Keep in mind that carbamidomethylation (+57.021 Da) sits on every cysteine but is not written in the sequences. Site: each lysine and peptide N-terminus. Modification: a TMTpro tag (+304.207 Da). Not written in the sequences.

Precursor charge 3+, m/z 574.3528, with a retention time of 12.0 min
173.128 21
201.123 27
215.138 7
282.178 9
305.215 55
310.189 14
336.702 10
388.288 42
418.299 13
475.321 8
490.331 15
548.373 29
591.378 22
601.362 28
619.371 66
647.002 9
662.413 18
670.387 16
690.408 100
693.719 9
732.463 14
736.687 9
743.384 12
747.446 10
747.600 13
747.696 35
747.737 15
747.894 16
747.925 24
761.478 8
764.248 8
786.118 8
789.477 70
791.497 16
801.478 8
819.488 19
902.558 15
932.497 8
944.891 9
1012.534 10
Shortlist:
- VSQLEAQLPK	fairly high
Mods: only the fixed ones | Chemical formula: C65[13C]14H135N15[15N]4O22 | Bond coverage: 3 of 9 | Protein match: Myomegalin (PDE4DIP, Q5VU43) | Position in protein: 1445-1454 | Species: Homo sapiens | Residues whose order the peaks leave open: V1-Q3, E5-L8, P9-K10
What each peak is: 548.373 (y2+) | 619.371 (b3+) | 732.463 (b4+) | 601.362 (b3-H2O+) | 591.378 (a3+) | 305.215 (tag ion)

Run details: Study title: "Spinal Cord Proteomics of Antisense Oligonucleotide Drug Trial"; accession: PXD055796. This sample is of Homo sapiens origin. The protease here was trypsin. For these measurements the instrument was Orbitrap Astral and fragmentation was done by HCD.